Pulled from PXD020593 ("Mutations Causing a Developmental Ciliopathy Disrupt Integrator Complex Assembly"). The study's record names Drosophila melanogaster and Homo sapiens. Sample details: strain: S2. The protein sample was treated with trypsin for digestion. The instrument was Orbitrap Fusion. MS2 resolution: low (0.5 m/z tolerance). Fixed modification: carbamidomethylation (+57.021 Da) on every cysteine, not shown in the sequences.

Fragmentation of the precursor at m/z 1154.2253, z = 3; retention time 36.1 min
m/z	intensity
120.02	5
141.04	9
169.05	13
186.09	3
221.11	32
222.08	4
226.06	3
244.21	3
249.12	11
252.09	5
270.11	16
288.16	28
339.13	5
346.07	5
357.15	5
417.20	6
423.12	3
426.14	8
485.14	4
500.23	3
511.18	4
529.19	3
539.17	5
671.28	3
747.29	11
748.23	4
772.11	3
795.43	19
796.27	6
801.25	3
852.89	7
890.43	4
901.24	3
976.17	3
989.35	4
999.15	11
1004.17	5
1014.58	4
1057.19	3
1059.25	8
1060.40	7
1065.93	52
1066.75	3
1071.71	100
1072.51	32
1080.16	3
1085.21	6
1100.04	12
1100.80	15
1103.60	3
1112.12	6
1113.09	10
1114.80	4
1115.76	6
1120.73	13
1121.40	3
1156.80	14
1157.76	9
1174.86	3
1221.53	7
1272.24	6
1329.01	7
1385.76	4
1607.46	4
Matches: {"TFPATSSLNTEISDYEDTRPIFIDMVNDLR": 0.90}
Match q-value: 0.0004
From protein: Negative elongation factor A (Nelf-A, Q86NP2)
Residues: 99-128
Measured neutral mass: 3459.654 Da
Residues the ladder does not order: T5-E11, S13-D14, Y15-E16, T18-D24, M25-D28, L29-R30
Annotation:
120.02	Imm-F
221.11	a2
249.12	b2
270.11	y2-H2O
288.16	y2
346.07	b3
417.20	b4
747.29	y6
748.23	y6 13C
795.43	y13^2
852.89	y14^2
999.15	y16^2
1065.93	y28-H2O^3 or y28-NH3^3
1071.71	y28^3
1100.04	y18^2
1120.73	y29^3
1156.80	y19^2